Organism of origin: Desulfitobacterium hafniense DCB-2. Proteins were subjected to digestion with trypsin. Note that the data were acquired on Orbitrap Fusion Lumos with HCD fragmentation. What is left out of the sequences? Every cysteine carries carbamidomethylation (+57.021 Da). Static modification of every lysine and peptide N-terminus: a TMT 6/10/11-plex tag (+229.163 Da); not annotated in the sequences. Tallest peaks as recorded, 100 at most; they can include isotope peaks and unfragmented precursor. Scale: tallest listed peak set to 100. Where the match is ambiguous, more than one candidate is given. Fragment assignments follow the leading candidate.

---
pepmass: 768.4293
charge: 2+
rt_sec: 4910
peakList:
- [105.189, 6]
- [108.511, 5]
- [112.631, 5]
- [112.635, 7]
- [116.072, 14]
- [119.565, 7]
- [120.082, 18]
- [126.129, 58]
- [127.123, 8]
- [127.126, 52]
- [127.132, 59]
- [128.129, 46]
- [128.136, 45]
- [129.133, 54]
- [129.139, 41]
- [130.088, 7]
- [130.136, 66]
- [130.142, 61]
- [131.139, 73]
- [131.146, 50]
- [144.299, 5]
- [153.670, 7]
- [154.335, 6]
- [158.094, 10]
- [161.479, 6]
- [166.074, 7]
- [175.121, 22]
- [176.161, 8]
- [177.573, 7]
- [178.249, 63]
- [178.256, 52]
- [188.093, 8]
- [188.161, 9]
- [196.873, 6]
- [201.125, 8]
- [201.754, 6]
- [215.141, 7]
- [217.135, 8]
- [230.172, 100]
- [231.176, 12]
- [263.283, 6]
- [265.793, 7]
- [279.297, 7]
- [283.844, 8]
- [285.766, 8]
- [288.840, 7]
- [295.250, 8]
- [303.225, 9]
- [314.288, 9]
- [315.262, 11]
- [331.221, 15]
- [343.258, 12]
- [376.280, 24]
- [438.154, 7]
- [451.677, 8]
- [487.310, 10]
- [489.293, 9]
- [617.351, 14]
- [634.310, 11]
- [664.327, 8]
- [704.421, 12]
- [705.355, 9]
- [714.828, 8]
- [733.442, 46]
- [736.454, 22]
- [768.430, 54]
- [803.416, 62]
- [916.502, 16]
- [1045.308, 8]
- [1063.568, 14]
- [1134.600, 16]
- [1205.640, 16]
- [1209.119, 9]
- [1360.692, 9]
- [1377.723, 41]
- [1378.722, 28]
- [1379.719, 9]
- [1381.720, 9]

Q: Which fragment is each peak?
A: 175.121 = y1 +R | 733.442 = y6 | 1205.640 = y11 | 331.221 = b1 +T | 489.293 = b3 +AS | 617.351 = b4 +Q | 803.416 = b6 +AD | 916.502 = b7 +I | 1063.568 = b8 +F | 1134.600 = b9 +A | 158.094 = y1-NH3 | 303.225 = a1 | 768.430 = precursor++ | 120.082 = Imm-F | 230.172 = tag ion | 126.129 = reporter | 127.123 = reporter | 127.126 = reporter | 127.132 = reporter | 128.129 = reporter | 128.136 = reporter | 129.133 = reporter | 129.139 = reporter | 130.136 = reporter | 130.142 = reporter | 131.139 = reporter | 131.146 = reporter | 231.176 = tag ion 13C

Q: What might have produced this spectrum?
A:
* TASQADIFAQVR: 99%